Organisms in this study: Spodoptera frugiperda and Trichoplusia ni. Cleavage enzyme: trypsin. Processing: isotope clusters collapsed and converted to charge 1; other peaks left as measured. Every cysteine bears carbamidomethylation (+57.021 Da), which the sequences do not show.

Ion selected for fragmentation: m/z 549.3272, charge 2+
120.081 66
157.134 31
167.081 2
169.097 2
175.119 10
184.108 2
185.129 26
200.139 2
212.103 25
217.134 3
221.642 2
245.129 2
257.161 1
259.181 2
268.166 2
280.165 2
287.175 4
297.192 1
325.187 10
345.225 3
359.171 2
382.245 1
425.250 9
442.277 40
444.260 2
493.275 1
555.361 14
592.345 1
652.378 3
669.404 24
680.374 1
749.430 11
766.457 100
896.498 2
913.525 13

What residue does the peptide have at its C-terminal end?
R = arginine.

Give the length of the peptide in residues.
Length: 10 residues.

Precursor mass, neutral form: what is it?
Taking the proton mass 1.00728 off the m/z and then multiplying by 2 gives 1096.640 Da.

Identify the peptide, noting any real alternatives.
ALFPNLPAVR
Certainty: very high

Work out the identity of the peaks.
- y1, 175.119
- y3, 345.225
- y4, 442.277
- y5, 555.361
- y6, 669.404
- y7, 766.457
- y8, 913.525
- b2, 185.129
- y2-NH3, 257.161
- y4-NH3, 425.250
- y6-NH3, 652.378
- y7-NH3, 749.430
- y8-NH3, 896.498
- a2, 157.134
- internal PA, 169.097
- internal PN-CO, 184.108
- internal PN, 212.103
- internal FP-CO, 217.134
- internal FP, 245.129
- internal PAV, 268.166
- internal PNL, 325.187
- internal FPN, 359.171
- internal PNLPA, 493.275
- internal PNLPAV, 592.345
- imm(F), 120.081

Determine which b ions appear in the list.
b2.

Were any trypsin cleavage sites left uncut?
Missed sites: 0.

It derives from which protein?
Uncharacterized protein LOC118276831 isoform X1 (LOC118276831, A0A9R0E061, Spodoptera frugiperda), residues 1015 to 1024; the same sequence is also encoded elsewhere (other genes: 1).